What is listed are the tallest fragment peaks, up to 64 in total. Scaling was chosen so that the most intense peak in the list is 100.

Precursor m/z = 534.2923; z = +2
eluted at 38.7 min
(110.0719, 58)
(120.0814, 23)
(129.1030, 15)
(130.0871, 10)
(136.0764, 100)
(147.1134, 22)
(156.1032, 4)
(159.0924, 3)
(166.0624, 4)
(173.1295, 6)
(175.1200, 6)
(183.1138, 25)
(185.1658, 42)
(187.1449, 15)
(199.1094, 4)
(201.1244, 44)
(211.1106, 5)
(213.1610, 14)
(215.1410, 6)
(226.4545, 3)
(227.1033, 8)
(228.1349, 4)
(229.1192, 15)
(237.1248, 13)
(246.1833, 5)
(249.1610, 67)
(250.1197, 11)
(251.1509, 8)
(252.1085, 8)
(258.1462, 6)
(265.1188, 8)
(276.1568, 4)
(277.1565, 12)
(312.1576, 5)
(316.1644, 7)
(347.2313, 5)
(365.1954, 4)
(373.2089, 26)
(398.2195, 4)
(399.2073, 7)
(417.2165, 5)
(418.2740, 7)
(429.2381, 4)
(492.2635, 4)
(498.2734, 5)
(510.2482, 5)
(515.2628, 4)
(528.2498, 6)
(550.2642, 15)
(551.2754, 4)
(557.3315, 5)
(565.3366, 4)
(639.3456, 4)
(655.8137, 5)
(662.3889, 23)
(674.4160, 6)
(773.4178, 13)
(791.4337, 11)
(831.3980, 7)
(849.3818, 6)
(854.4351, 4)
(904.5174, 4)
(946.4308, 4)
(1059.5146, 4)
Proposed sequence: YIEPFATVK 99%
Mods: none | Formula: C52H78N10O14 | Share of listed intensity explained: 48%
Interpreted peaks:
- F immonium, 120.0814
- y1-H2O, 129.1030
- y1-NH3, 130.0871
- Y immonium, 136.0764
- y1, 147.1134
- EP-CO internal, 199.1094
- y4-NH3++, 201.1244
- EP internal, 227.1033
- y2, 246.1833
- a2, 249.1610
- b2, 277.1565
- PFA internal, 316.1644
- y3, 347.2313
- PFAT internal, 417.2165
- y5, 565.3366
- y6, 662.3889
- y7-H2O, 773.4178
- y7, 791.4337
- y8, 904.5174

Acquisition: Protein cleavage by trypsin. Peptide fragmentation: HCD.